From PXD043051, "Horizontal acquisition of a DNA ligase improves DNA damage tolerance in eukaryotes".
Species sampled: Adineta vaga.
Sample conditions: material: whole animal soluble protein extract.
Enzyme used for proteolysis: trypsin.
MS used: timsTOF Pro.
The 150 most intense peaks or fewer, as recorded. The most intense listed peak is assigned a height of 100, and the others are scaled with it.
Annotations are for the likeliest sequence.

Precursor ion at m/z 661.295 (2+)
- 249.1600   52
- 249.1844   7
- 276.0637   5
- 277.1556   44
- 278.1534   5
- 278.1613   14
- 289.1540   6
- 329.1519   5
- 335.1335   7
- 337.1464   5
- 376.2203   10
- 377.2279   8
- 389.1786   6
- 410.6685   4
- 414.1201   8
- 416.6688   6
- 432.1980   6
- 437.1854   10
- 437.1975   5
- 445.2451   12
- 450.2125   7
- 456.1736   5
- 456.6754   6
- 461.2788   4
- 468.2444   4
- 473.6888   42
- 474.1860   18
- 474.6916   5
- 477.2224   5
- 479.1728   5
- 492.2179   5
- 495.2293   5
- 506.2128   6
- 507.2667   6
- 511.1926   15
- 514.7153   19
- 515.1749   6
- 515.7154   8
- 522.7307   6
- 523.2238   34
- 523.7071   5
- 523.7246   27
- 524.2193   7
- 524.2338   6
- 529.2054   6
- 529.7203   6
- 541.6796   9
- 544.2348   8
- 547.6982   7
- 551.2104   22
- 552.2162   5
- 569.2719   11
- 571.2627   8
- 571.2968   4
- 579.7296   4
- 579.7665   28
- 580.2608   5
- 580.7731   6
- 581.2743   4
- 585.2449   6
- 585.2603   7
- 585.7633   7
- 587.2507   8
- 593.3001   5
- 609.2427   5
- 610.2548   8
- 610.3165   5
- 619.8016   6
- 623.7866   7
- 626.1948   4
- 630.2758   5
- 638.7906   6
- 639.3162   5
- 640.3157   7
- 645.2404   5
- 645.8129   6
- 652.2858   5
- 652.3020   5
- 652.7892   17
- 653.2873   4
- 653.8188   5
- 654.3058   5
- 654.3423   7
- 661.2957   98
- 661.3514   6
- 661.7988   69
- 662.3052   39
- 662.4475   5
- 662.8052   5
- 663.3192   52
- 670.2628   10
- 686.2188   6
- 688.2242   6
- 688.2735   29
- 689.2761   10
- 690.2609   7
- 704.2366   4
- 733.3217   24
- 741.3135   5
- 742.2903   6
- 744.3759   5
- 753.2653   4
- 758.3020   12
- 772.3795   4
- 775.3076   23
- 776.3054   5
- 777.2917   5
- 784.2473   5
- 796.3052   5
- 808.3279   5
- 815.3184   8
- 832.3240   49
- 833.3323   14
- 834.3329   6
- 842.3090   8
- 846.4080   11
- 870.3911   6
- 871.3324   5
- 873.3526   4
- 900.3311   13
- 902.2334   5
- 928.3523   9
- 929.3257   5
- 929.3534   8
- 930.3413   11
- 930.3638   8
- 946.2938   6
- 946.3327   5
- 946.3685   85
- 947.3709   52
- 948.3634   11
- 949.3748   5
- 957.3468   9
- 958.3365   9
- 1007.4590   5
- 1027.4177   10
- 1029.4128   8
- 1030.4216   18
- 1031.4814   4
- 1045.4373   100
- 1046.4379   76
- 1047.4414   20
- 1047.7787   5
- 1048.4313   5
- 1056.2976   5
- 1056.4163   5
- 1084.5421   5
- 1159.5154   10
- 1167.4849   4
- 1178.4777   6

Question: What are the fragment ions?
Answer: y4 (551.2104), y5 (688.2735), y6 (775.3076), y7 (832.3240), y7(2+) (416.6688), y8 (946.3685), y8(2+) (473.6888), y9 (1045.4373), y9(2+) (523.2238), y10(2+) (579.7665), b2 (277.1556), b3 (376.2203), y5-18 (670.2628), y8-18 (928.3523), y9-18 (1027.4177), b9-17 (1029.4128), b9-18(2+) (514.7153), b10-17(2+) (579.7296), a2 (249.1600), precursor-18(2+) (652.2858), precursor-17(2+) (652.7892), precursor(2+) (661.2957), DC(+57.02) internal (276.0637), b2 isotope (278.1613), y8(2+) isotope (474.1860), y8(2+) 2nd isotope (474.6916), y9(2+) isotope (523.7246), y4 isotope (552.2162), precursor-17(2+) isotope (653.2873), precursor(2+) isotope (661.7988), precursor(2+) 2nd isotope (662.3052), precursor(2+) 3rd isotope (662.8052), y5 isotope (689.2761), y6 isotope (776.3054), y7 isotope (833.3323), y7 2nd isotope (834.3329), y8-18 isotope (929.3534), y8-18 2nd isotope (930.3638), y8 isotope (947.3709), y9 isotope (1046.4379), y9 2nd isotope (1047.4414)

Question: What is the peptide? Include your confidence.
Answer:
  YIVNGSHDC(+57.02)EK (prob. 0.99)

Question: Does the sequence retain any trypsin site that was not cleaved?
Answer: Zero missed sites.